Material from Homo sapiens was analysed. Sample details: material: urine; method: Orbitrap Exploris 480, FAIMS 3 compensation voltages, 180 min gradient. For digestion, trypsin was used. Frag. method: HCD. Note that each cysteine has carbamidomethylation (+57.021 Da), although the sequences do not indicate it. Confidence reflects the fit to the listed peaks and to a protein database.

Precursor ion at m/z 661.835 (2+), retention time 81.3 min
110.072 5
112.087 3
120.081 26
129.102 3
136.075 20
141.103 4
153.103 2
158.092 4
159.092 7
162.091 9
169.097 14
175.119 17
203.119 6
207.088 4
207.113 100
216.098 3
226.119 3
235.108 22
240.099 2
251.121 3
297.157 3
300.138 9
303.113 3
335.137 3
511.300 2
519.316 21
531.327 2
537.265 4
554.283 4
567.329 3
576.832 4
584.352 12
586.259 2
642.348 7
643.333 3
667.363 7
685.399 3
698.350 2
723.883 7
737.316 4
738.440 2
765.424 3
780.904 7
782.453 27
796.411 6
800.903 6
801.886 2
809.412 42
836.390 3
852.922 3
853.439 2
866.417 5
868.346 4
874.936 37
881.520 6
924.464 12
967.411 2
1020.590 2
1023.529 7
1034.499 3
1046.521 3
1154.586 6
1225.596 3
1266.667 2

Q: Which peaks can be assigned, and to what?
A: y1 +R (175.119); y5 (554.283); y6 +L (667.363); y7 +E (796.411); y8 +Q (924.464); y9 +V (1023.529); y10 +M (1154.586); y11 +A (1225.596); b2 +PA (169.097); b3 +M (300.138); b9 (1034.499); y1-17 (158.092); b10-18^2 (537.265); a2 (141.103); imm(H) (110.072); imm(R-17) (112.087)

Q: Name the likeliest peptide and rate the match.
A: PAMVQELHQGGR
Posterior probability: 0.99

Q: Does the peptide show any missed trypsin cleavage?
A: Missed cleavages: none.

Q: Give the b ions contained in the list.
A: b2, b3 and b9.